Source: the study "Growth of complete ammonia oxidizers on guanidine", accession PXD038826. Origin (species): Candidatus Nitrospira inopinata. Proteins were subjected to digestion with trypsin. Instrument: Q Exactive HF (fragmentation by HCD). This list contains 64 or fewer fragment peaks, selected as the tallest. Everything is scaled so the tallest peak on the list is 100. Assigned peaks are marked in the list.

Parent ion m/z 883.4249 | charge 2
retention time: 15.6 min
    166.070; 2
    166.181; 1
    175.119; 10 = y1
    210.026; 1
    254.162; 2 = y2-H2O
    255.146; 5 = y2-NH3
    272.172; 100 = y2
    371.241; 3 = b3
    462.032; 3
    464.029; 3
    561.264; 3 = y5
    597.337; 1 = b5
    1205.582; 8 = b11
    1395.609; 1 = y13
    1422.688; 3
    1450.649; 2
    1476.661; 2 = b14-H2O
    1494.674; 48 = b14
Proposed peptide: ITRPETGTAYDSSDPR (confidence 90%)
PTMs: none; Theoretical neutral mass: 1764.8279 Da; Precursor mass error: +4.2 ppm; Bonds covered: 5 of 15; Source protein: PKD/Chitinase domain-containing protein (NITINOP_1976, A0A0S4KX01); Position in protein: 202-217; Taxon: Candidatus Nitrospira; Precursor neutral mass: 1764.835 Da